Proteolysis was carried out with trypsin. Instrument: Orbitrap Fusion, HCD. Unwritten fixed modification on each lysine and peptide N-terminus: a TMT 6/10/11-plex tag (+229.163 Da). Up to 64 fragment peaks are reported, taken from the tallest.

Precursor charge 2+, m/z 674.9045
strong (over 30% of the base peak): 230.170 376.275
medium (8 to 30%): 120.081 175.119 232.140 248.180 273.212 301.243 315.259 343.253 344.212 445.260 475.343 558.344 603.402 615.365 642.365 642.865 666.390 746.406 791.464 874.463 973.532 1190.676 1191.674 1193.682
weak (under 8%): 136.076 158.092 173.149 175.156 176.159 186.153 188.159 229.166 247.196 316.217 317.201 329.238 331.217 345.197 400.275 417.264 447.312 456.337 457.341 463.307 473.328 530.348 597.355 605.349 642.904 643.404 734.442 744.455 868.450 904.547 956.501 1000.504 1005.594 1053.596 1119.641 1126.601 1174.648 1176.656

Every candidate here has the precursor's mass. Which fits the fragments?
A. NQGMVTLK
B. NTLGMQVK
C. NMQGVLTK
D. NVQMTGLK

Pick B, NTLGMQVK. Matched b and y ion counts: 4 for A, 14 for B, 4 for C and 4 for D.

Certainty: 0.99
Annotation: y1 +K at 376.275, y2 +V at 475.343, y3 +Q at 603.402, y4 +M at 734.442, y5 +G at 791.464, y6 +L at 904.547, y7 +T at 1005.594, b1 +N at 344.212, b2 +T at 445.260, b3 +L at 558.344, b4 +G at 615.365, b5 +M at 746.406, b6 +Q at 874.463, b7 +V at 973.532, b4-H2O at 597.355, b7-NH3 at 956.501, a1 at 316.217, a2 at 417.264, a3 at 530.348, prec-NH3^2 at 666.390, whole tag at 230.170